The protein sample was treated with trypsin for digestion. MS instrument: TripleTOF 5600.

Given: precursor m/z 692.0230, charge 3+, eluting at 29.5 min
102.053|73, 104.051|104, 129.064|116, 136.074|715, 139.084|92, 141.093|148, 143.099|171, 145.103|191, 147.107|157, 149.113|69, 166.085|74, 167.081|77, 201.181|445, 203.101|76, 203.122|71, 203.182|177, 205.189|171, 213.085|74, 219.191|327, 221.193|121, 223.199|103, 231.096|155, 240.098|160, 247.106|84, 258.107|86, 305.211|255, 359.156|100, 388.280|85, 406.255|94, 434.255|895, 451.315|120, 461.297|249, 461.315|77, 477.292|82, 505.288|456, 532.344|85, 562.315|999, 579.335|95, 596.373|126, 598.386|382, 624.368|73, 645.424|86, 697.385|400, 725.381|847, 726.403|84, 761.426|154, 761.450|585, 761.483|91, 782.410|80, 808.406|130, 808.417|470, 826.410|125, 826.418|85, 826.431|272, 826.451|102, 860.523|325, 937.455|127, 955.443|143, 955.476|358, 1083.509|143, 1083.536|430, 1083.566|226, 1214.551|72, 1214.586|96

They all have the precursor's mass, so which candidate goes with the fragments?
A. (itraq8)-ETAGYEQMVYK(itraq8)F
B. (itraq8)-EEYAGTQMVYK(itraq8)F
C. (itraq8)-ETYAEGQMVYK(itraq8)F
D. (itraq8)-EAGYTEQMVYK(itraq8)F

D, sequence (itraq8)-EAGYTEQMVYK(itraq8)F. How many b and y ions does each candidate match? 9 for A, 8 for B, 8 for C and 12 for D.

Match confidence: 99%
Assignments: 166.085 (y1) | 598.386 (y2) | 761.450 (y3) | 860.523 (y4) | 434.255 (b1) | 505.288 (b2) | 562.315 (b3) | 725.381 (b4) | 826.418 (b5) | 955.476 (b6) | 1083.536 (b7) | 1214.551 (b8) | 808.417 (b5-H2O) | 937.455 (b6-H2O) | 406.255 (a1) | 477.292 (a2) | 697.385 (a4) | 203.101 (int(TE-CO)) | 213.085 (int(TE-H2O)) | 231.096 (int(TE)) | 240.098 (int(EQ-H2O)) | 258.107 (int(EQ)) | 359.156 (int(TEQ)) | 596.373 (int(YK(itraq8))) | 104.051 (immonium M) | 136.074 (immonium Y) | 305.211 (cleaved tag)